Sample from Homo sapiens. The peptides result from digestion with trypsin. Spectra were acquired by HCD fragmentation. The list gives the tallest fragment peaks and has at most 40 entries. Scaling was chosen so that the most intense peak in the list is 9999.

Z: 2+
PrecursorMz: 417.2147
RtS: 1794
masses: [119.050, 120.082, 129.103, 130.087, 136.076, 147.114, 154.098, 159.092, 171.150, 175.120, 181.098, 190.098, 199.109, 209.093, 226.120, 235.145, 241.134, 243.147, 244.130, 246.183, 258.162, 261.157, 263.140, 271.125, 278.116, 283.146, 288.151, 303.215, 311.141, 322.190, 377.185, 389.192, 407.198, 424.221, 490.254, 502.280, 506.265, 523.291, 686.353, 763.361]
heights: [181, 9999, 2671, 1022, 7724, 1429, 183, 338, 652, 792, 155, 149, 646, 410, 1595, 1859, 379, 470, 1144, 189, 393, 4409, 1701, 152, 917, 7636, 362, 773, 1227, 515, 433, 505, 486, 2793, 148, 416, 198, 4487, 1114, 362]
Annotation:
147.114  y1 +K
261.157  y2 +N
424.221  y3 +Y
523.291  y4 +V
686.353  y5 +Y
311.141  b2 +FY
129.103  y1-H2O
130.087  y1-NH3
243.147  y2-H2O
244.130  y2-NH3
407.198  y3-NH3
506.265  y4-NH3
283.146  a2
235.145  int. YV-CO
263.140  int. YV
278.116  int. YN
377.185  int. VYN
120.082  imm. F
136.076  imm. Y
Ranked matches:
1) FYVYNK [very strong, 99%]
Mods: none
Chemical formula: C42H56N8O10
Calculated monoisotopic mass: 832.4119 Da
Precursor mass error: +3.5 ppm
Protein: Serine beta-lactamase-like protein LACTB, mitochondrial (LACTB, P83111)
Protein's organism: Homo sapiens
Measured neutral mass: 832.415 Da